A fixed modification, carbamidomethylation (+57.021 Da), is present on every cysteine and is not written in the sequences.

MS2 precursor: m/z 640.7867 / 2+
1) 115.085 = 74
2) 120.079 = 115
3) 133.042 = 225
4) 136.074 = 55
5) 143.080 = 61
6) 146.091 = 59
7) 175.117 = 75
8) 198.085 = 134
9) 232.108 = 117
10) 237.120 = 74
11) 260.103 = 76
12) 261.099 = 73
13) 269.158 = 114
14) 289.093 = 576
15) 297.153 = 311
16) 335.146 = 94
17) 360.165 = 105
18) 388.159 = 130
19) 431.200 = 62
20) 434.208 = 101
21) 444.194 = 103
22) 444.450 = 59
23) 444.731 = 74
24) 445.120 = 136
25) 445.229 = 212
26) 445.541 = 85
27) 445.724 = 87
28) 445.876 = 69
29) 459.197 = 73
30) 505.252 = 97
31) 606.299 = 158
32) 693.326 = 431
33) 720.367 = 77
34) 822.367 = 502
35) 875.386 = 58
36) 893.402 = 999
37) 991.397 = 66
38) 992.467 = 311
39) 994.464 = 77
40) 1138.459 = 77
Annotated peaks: 175.117 y1; 335.146 y2; 434.208 y3; 505.252 y4; 606.299 y5; 693.326 y6; 822.367 y7; 893.402 y8; 992.467 y9; 289.093 b3; 388.159 b4; 459.197 b5; 875.386 y8-H2O; 261.099 a3; 360.165 a4; 431.200 a5; 232.108 int(CV-CO); 260.103 int(CV); 133.042 Imm-C(cam)
Leading candidate: AGCVAESTAVCR [0.99]
Molecular formula: C49H85N17O19S2 | Calculated mass: 1279.5649 Da | Error: -4.7 ppm | Bond coverage: 9 of 11 | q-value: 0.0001 | Protein: IgGFc-binding protein (FCGBP, Q9Y6R7) | Location: 462-473 | Taxon: Homo sapiens | Observed mass: 1279.559 Da | Order not shown by the fragments: A1-C3

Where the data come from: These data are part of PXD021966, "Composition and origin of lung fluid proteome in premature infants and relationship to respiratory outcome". In terms of species, the sample is from Homo sapiens. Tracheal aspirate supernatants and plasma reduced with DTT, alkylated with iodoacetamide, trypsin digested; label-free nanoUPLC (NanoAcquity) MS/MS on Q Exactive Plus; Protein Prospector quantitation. Protease for the digest: trypsin. Fragmentation: HCD.